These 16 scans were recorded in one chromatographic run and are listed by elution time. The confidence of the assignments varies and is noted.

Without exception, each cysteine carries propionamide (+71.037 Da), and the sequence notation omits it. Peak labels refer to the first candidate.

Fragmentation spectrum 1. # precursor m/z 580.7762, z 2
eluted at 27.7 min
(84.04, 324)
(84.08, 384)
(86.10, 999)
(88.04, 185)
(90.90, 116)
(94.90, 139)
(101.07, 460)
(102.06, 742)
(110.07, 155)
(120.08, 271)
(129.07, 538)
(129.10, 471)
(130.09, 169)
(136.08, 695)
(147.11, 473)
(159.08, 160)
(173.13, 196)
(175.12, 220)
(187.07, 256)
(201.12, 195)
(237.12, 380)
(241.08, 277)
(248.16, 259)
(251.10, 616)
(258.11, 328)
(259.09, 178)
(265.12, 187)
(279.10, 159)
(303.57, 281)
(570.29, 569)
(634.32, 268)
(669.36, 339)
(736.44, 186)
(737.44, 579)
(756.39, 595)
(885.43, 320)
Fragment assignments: no assignments
Top hit: none found
Precursor neutral mass: 1159.538 Da

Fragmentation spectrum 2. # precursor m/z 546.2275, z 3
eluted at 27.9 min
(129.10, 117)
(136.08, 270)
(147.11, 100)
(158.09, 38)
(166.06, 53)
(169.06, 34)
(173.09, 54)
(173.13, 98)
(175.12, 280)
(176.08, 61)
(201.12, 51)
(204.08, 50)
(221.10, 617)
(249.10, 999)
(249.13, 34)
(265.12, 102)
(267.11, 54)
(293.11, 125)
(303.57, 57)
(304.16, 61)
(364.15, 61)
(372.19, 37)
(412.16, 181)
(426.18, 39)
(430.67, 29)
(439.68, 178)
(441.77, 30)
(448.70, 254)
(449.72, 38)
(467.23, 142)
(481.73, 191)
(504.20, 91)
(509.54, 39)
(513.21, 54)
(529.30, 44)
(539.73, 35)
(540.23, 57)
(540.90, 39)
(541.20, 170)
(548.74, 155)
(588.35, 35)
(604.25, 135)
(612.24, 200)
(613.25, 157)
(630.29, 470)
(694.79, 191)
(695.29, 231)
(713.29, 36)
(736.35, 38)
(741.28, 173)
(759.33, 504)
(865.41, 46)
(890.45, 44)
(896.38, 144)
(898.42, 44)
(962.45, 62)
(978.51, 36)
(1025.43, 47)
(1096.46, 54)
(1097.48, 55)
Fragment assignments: Y immonium (136.08), y1-NH3 (158.09), y1 (175.12), a2 (221.10), b2 (249.10), internal YE-CO (265.12), internal EH (267.11), internal YE (293.11), y2 (304.16), internal YEA (364.15), b3 (412.16), b7-H2O++ (430.67), b7++ (439.68), y6++ (448.70), y3 (467.23), b8++ (504.20), y7++ (513.21), y8-H2O++ (539.73), precursor-H2O+++ (540.23), b4 (541.20), y8++ (548.74), y9-H2O++ (604.25), b5 (612.24), y9++ (613.25), y4 (630.29), y10++ (694.79), y10++ isotope (695.29), a6 (713.29), b6 (741.28), y5 (759.33), y6 (896.38), y7 (1025.43), y8 (1096.46)
Top hit: (pyro)-QHYEAEHEYYER, 99%
Precursor error: +1.0 ppm
Precursor neutral mass: 1635.661 Da

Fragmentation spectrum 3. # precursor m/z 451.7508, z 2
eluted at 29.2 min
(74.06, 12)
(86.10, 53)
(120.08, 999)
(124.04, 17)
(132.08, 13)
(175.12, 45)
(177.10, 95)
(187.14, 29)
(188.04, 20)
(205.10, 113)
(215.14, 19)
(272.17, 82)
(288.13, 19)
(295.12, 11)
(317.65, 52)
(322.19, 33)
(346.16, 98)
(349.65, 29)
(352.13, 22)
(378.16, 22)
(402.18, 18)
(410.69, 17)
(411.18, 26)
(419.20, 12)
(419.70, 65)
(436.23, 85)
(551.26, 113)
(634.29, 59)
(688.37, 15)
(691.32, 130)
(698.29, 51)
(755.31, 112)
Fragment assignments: T immonium (74.06), L/I immonium (86.10), y1 (175.12), a2 (187.14), b2 (215.14), y2 (272.17), y6 (688.37)
Top hit: ITLTSDPR, 30% / anything else, 70%
Precursor neutral mass: 901.487 Da
Probably mixed in: FGM(ox)DNFR (2+, m/z 451.69): b2 (205.10), y2 (322.19), b3 (352.13), y3 (436.23), y4 (551.26), y5 (698.29), y6 (755.31)

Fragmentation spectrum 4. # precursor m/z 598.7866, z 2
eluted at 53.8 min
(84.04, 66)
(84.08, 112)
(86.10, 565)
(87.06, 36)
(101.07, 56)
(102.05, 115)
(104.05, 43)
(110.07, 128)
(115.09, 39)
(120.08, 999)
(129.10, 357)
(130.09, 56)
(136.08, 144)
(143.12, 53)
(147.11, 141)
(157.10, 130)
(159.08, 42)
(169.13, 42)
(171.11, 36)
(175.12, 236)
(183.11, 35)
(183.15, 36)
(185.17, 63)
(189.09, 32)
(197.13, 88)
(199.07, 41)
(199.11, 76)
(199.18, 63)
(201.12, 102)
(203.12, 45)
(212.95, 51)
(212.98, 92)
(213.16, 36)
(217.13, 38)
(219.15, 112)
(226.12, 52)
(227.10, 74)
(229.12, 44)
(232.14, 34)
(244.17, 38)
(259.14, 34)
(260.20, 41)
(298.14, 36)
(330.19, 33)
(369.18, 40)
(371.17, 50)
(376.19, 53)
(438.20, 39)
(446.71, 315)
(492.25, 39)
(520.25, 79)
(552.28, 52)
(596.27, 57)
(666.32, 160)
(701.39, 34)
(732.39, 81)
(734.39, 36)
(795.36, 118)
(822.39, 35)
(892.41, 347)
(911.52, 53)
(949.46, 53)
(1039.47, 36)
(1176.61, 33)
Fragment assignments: no assignments
Top hit: none found
Precursor neutral mass: 1195.559 Da

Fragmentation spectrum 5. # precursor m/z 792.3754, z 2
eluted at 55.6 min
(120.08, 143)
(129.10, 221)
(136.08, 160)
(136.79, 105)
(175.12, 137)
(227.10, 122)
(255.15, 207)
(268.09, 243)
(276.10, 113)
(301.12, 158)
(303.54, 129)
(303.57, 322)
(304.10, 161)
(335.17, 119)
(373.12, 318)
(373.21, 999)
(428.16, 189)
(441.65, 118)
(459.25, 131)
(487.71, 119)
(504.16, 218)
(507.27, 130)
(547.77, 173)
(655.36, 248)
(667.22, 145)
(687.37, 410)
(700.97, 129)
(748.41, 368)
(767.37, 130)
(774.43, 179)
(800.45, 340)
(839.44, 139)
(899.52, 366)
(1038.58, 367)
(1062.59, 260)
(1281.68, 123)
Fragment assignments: y1-H2O (129.10), Y immonium (136.08), internal PE (227.10), a2 (276.10), b2 (304.10), b3-H2O (373.12), y3 (373.21), b4-H2O (504.16), b5-H2O (667.22), y7 (687.37), y8 (800.45), y9 (899.52), y10 (1062.59)
Top hit: ECSMYVIGGSIPEK, 90%
Precursor error: -0.5 ppm
Precursor neutral mass: 1582.736 Da

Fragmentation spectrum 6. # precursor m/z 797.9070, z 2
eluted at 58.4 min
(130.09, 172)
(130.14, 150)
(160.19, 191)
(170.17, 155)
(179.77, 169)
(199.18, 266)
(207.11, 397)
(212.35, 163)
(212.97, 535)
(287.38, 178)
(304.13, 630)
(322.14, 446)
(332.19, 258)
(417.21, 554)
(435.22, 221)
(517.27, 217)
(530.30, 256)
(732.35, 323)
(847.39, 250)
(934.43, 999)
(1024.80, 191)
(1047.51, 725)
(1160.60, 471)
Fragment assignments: y1-NH3 (130.09), a2 (207.11), b3-H2O (304.13), b3 (322.14), y3 (332.19), b4-H2O (417.21), b4 (435.22), y5 (517.27), b5-H2O (530.30), y7 (732.35), y8 (847.39), y9 (934.43), y10 (1047.51), y11 (1160.60)
Top hit: SFSILLSDSQGQGQK, 99%
Precursor error: -0.3 ppm
Precursor neutral mass: 1593.799 Da

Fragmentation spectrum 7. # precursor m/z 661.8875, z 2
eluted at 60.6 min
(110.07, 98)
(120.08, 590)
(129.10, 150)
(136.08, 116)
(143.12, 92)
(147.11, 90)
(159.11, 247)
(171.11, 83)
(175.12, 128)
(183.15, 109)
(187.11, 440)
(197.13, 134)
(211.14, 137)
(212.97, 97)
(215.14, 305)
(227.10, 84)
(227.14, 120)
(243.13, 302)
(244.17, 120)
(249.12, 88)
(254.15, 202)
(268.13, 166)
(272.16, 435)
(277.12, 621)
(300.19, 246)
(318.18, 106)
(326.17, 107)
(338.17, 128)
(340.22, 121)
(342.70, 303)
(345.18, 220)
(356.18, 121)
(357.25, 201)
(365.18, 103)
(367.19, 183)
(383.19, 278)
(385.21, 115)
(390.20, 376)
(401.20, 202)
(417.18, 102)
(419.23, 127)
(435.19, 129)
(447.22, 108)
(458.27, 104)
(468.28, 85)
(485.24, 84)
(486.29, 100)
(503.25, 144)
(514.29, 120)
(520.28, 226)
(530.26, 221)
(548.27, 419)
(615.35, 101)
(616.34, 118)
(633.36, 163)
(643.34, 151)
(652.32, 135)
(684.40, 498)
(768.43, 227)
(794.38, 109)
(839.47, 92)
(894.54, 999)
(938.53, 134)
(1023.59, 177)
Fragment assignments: a2 (159.11), y1 (175.12), b2 (187.11), b3 (300.19), y6++ (342.70), y6 (684.40), y8 (894.54), y9 (1023.59)
Top hit: SVIEPLPITPTR, 90%
Precursor error: -0.1 ppm
Precursor neutral mass: 1321.760 Da

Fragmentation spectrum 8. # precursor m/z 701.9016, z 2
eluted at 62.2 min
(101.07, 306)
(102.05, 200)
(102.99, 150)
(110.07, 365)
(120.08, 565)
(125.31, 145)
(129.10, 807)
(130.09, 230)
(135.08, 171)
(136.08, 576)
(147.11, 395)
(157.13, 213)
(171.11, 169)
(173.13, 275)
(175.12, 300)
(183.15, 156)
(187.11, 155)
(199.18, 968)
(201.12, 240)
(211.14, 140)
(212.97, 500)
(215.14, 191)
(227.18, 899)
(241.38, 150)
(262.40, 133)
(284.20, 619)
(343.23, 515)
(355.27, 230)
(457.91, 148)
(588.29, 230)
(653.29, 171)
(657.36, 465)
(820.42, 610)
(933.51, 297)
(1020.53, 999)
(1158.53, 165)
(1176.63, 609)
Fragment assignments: Q immonium (101.07), E immonium (102.05), y1-H2O (129.10), y1-NH3 (130.09), Y immonium (136.08), y1 (147.11), internal LG (171.11), internal SL-CO (173.13), internal VS (187.11), a2 (199.18), internal SL (201.12), b2 (227.18), b3 (284.20), y3 (343.23), y6 (657.36), y7 (820.42), y8 (933.51), y9 (1020.53), y11 (1176.63)
Top hit: LLGVSLYGEQPVK, 99%
Precursor error: +1.3 ppm
Precursor neutral mass: 1401.789 Da

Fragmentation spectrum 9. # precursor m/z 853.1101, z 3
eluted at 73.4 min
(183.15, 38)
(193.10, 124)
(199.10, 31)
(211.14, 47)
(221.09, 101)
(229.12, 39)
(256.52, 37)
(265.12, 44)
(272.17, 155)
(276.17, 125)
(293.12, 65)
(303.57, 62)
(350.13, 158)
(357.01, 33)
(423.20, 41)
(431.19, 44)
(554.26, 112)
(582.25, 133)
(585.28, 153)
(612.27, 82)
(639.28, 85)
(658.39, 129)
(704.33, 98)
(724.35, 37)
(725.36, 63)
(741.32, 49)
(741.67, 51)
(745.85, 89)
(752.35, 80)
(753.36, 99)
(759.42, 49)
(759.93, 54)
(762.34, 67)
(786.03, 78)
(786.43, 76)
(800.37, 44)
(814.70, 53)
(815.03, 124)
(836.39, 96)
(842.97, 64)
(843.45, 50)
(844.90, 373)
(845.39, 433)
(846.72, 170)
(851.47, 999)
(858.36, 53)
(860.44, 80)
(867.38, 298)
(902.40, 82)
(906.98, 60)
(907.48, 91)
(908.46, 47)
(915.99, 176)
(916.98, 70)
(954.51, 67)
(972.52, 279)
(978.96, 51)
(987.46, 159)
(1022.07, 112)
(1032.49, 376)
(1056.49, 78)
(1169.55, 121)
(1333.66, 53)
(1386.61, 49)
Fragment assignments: no assignments
Top hit: no confident match
Precursor neutral mass: 2556.308 Da

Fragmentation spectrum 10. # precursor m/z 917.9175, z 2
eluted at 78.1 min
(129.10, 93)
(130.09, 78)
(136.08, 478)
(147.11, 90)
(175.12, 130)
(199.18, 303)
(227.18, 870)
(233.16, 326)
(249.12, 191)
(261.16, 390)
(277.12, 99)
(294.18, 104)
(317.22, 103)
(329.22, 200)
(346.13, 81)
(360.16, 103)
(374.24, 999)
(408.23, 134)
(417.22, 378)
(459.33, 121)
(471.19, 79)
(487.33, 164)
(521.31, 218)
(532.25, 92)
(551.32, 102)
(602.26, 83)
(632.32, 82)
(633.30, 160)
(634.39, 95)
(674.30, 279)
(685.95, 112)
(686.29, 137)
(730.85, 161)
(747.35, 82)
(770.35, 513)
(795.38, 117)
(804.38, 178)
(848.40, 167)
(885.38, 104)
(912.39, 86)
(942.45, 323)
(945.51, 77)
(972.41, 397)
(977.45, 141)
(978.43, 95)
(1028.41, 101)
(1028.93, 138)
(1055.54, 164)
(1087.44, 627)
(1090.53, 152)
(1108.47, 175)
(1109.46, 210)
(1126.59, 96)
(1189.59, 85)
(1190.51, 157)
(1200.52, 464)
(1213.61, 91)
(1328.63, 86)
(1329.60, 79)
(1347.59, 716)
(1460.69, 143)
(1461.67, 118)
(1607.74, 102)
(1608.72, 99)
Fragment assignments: y1-H2O (129.10), y1-NH3 (130.09), y1 (147.11), a2 (249.12), b2 (277.12), y2 (294.18), b3-H2O (360.16), y5 (551.32), y7 (795.38), y8 (942.45), y9 (1055.54), y10 (1126.59), y11 (1213.61), y12 (1328.63)
Top hit: EFTEDSAIFEDGTVFK, 90%
Precursor error: -5.7 ppm
Precursor neutral mass: 1833.820 Da
Probably mixed in: ILFIFIDSDHTDNQR (2+, m/z 917.47): y1 (175.12), b2 (227.18), b3 (374.24), y3 (417.22), b4 (487.33), y4 (532.25), y5 (633.30), b5 (634.39), y6 (770.35), y7 (885.38), y8 (972.41), y9 (1087.44), y10 (1200.52), y11 (1347.59), y13 (1607.74)

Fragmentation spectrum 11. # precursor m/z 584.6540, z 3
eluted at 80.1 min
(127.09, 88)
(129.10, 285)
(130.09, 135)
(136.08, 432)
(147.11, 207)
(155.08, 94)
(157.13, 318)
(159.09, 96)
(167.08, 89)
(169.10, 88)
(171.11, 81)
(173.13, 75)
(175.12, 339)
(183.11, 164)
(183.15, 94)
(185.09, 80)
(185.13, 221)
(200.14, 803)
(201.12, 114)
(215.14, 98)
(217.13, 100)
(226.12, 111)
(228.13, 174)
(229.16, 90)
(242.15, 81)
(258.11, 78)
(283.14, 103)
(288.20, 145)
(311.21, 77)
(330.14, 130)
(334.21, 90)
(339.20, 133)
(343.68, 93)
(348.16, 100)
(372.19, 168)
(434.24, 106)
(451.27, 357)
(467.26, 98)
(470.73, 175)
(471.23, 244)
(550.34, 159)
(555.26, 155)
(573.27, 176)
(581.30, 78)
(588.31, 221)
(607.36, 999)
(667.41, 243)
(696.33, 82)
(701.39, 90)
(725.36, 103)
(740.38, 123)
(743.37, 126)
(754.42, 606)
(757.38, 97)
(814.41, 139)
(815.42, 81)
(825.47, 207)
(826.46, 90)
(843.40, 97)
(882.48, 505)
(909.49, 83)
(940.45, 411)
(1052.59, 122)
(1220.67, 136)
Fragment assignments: Y immonium (136.08), a2 (157.13), internal PS-H2O (167.08), internal AP (169.10), internal GL (171.11), y1 (175.12), internal PS (185.09), b2 (185.13), internal PAG (226.12), internal GLG (228.13), internal AGL (242.15), y2 (288.20), internal PSY-H2O (330.14), internal PAGL (339.20), internal PSY (348.16), y3-NH3 (434.24), y3 (451.27), internal PAGLGA (467.26), y4 (550.34), internal PSYPAG (573.27), y5 (607.36), y6 (754.42), b8 (757.38), y7 (825.47), y8 (882.48), b10-H2O (909.49), y10 (1052.59), y12 (1220.67)
Top hit: LAPSYPAGLGAFGVYLR, 99%
Precursor error: -0.3 ppm
Precursor neutral mass: 1750.940 Da

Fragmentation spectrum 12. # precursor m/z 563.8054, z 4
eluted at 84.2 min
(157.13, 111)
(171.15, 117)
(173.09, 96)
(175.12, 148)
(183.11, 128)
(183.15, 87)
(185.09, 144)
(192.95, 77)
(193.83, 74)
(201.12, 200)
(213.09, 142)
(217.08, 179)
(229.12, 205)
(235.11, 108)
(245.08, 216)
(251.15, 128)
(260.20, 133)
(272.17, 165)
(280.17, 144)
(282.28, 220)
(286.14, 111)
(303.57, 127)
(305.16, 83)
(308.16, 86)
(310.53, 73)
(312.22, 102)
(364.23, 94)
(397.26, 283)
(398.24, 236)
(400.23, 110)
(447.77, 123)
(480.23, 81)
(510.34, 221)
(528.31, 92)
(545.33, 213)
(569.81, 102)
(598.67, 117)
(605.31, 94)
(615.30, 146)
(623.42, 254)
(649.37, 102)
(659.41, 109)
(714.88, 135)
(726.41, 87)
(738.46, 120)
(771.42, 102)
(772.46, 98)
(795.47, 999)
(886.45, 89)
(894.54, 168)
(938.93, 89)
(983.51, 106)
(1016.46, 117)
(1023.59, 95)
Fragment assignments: internal TA (173.09), internal LD-CO (201.12), b2-H2O (213.09), internal DT (217.08), internal LD (229.12), internal DE (245.08), internal LH (251.15), y2 (260.20), y5++ (312.22), y3 (397.26), y7++ (398.24), y8++ (447.77), y4 (510.34), y10++ (569.81), y16+++ (598.67), y5 (623.42), y6 (738.46), y7 (795.47), y8 (894.54), b9-H2O (983.51), y9 (1023.59)
Top hit: ETLDTALKEIDEVGDLLHLK, 99%
Precursor error: -1.0 ppm
Precursor neutral mass: 2251.192 Da

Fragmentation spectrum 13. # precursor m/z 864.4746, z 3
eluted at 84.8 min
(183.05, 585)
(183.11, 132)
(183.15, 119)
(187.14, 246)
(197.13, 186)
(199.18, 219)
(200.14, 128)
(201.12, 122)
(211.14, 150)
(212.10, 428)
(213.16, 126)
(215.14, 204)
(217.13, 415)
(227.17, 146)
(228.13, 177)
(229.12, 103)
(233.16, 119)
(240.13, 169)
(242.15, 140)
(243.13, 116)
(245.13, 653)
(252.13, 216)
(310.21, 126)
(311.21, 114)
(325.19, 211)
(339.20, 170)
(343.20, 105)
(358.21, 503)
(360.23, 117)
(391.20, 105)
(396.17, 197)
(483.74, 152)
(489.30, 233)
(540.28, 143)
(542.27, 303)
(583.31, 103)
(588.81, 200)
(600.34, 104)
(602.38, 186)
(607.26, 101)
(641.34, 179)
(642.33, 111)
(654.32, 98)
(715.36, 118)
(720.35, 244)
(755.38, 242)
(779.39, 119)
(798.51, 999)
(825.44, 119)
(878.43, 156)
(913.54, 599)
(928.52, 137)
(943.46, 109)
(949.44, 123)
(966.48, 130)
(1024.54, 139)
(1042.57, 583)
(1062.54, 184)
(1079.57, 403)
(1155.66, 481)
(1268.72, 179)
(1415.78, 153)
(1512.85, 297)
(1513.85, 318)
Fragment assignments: no assignments
Top hit: not identified
Precursor neutral mass: 2590.402 Da

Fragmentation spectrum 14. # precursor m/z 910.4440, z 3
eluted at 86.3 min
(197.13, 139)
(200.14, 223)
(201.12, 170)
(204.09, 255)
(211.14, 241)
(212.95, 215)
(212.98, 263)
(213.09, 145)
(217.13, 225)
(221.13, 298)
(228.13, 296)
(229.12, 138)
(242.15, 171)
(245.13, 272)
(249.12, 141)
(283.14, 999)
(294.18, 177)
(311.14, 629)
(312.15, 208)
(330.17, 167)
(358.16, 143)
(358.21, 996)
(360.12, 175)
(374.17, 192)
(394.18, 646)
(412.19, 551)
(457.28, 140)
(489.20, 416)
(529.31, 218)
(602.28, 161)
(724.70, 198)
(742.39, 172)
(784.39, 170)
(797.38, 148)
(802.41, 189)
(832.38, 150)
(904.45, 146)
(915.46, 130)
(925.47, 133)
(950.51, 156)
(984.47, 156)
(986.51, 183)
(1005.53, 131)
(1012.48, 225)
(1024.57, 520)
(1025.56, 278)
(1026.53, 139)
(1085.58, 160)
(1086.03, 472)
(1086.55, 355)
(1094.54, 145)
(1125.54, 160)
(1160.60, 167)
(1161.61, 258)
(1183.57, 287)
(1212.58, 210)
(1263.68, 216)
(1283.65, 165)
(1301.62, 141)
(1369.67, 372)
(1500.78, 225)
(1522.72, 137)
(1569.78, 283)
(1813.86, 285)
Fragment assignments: a2 (283.14), b2 (311.14), internal EDI (358.16), y3 (358.21), internal PFE (374.17), b3-H2O (394.18), b3 (412.19), y4 (457.28), internal PFED (489.20), internal PFEDI (602.28), precursor-H2O+++ (904.45), y8 (925.47), y19++ (1086.03), y10 (1183.57), y22++ (1283.65), y12 (1369.67), y14 (1569.78)
Top hit: YFTFPFEDISLSVEESMIHVPNK, 90%
Precursor error: +0.3 ppm
Precursor neutral mass: 2728.310 Da

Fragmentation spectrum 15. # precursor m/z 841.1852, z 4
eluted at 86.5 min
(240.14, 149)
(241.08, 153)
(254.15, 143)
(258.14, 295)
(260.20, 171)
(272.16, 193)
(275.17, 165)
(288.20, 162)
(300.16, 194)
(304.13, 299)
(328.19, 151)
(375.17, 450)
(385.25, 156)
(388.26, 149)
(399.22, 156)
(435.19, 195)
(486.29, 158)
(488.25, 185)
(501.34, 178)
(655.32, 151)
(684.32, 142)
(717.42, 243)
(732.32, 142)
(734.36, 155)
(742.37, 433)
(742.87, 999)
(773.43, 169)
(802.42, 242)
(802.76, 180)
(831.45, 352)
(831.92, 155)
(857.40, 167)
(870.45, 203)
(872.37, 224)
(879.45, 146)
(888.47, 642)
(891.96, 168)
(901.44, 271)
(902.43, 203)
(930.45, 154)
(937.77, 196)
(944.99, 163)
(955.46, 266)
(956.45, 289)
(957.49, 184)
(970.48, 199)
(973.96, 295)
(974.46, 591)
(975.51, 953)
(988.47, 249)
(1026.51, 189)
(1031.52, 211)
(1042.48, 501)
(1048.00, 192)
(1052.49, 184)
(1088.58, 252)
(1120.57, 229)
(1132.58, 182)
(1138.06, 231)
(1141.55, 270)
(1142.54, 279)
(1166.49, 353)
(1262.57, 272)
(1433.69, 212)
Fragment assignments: b3-H2O (254.15), y2-NH3 (258.14), b3 (272.16), y2 (275.17), b4 (385.25), y3 (388.26), b5 (486.29), y4 (501.34), y6 (717.42), b8 (773.43), y7 (831.45), y8 (888.47), b17-H2O++ (891.96), y9-H2O (957.49), y9 (975.51), y10 (1088.58), b11 (1120.57)
Top hit: LTGLTSSISEMILGHLFSQEELSGNSELIQK, 90%
Precursor error: -0.2 ppm
Precursor neutral mass: 3360.712 Da

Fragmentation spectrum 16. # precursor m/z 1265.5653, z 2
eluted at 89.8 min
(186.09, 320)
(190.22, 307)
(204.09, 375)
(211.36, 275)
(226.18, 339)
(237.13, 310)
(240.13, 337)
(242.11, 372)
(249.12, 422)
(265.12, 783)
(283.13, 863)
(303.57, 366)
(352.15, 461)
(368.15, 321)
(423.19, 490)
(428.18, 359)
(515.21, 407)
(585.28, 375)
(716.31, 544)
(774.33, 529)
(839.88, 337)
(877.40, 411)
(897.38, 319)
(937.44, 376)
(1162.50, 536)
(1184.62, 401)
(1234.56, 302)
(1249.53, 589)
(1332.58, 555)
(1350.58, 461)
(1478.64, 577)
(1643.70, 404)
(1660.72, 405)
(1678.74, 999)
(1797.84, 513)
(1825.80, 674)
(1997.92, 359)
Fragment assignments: b2 (186.09), y2-H2O (265.12), y2 (283.13), internal SYT (352.15), internal TASY (423.19), y3-H2O (428.18), y4-H2O (515.21), b5 (585.28), b6 (716.31), b16-H2O++ (774.33), b17++ (839.88), b12 (1162.50), b13 (1249.53), b14-H2O (1332.58), b14 (1350.58), b15 (1478.64), b17-H2O (1660.72), b17 (1678.74), b18 (1825.80), b20 (1997.92)
Top hit: GQYVHMGSSGSASTQSLFTASYTY, 90%
Precursor error: +1.7 ppm
Precursor neutral mass: 2529.116 Da

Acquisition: The biological material was derived from Bos taurus. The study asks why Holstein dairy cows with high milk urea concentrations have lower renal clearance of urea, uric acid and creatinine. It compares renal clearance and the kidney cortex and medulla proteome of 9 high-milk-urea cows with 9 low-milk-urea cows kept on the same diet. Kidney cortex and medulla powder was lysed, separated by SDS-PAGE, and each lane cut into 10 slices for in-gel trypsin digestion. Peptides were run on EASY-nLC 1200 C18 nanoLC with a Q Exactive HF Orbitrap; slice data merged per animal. Conditions of this sample: strain: German Holstein; material: kidney cortex and medulla; medium: total mixed ration, 15% crude protein. Enzyme used for proteolysis: trypsin. Which instrument? Q Exactive HF.